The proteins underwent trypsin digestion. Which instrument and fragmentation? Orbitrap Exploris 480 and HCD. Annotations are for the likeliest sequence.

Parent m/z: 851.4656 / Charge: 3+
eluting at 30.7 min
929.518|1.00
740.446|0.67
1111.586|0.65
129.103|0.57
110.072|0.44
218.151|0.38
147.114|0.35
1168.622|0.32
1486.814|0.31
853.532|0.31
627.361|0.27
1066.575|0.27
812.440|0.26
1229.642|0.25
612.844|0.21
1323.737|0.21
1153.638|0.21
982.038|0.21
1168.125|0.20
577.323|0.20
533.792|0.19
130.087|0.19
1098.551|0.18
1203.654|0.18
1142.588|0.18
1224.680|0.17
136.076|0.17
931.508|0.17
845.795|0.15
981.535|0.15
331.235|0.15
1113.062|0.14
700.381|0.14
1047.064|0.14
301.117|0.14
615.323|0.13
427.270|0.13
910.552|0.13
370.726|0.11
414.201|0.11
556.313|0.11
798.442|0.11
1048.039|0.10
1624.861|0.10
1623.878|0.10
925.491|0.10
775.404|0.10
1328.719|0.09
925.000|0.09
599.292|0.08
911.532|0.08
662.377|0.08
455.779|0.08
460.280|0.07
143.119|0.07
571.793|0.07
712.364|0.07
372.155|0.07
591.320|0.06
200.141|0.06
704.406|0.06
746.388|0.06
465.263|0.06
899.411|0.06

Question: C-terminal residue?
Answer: Lysine, symbol K.

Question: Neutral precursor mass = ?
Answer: 2551.375 Da, the result of (m/z minus 1.00728) times 3.

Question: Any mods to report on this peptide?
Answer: Negative.

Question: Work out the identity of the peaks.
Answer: 147.11 y1 | 218.15 y2 | 331.24 y3 | 460.28 y4 | 591.32 y5 | 704.41 y6 | 929.52 y8 | 465.26 y8^2+ | 1066.58 y9 | 533.79 y9^2+ | 1229.64 y10 | 615.32 y10^2+ | 1328.72 y11 | 700.38 y12^2+ | 627.36 b7 | 740.45 b8 | 370.73 b8^2+ | 853.53 b9 | 427.27 b9^2+ | 910.55 b10 | 455.78 b10^2+ | 1153.64 b12 | 577.32 b12^2+ | 1224.68 b13 | 612.84 b13^2+ | 1323.74 b14 | 662.38 b14^2+ | 1486.81 b15 | 1623.88 b16 | 812.44 b16^2+ | 925.00 b18^2+ | 981.54 b19^2+ | 1047.06 b20^2+ | 1111.59 b21^2+ | 1168.13 b22^2+ | 1203.65 b23^2+ | 129.10 y1-18 | 130.09 y1-17 | 200.14 y2-18 | 845.80 precursor-17^3+ | 301.12 int GQD | 372.16 int GQDA | 414.20 int IGQD | 599.29 int PQLME | 110.07 immonium H | 136.08 immonium Y | 982.04 b19^2+ isotope | 1168.62 b22^2+ isotope

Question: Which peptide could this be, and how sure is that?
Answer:
1. RAGVTAAIIGQDAVYHPQLMEIAK, probability 0.99

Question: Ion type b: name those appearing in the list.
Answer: b7, b8, b9, b10, b12, b13, b14, b15, b16, b18, b19, b20, b21, b22 and b23.

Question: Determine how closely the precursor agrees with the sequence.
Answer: The computed m/z is 851.4600; the error is therefore +6.6 ppm.

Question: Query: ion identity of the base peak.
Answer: m/z 929.518 corresponds to y8, i.e. the last 8 residues (PQLMEIAK), charge 1+.

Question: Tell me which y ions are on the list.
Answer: y1, y2, y3, y4, y5, y6, y8, y9, y10, y11 and y12.